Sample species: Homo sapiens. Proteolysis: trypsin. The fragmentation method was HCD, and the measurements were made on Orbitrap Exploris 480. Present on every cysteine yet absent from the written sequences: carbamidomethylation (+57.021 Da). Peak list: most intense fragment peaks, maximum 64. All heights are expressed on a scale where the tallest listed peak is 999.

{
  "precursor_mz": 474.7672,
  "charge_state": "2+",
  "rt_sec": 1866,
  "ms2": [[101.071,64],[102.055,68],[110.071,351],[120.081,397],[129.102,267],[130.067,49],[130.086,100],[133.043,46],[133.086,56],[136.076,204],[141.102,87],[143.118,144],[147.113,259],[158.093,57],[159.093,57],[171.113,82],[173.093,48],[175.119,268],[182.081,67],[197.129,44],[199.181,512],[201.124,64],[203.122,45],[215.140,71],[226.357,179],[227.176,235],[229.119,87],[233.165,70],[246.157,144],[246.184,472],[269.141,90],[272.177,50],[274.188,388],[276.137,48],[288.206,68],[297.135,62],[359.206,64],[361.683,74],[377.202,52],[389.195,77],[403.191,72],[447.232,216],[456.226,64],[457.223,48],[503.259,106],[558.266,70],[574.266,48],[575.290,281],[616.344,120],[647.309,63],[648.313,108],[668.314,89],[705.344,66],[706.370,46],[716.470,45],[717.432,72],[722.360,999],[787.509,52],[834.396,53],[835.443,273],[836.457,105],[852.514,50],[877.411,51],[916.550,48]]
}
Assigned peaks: 175.12 y_1, 447.23 y_4, 575.29 y_5, 722.36 y_6, 361.68 y_6²⁺, 835.44 y_7, 227.18 b_2, 616.34 b_5, 158.09 y_1-NH3, 558.27 y_5-NH3, 199.18 a_2, 276.14 internal FQ, 503.26 internal LFQN, 101.07 imm(Q), 120.08 imm(F)
Top hit: ILFQNTGR - confident, 99%
Elemental formula: C42H69N13O12; Monoisotopic mass: 947.5189 Da; Cleavages seen: 6 of 7; Taxon: Homo sapiens; Neutral mass: 947.520 Da; Order taken from the database: T6-G7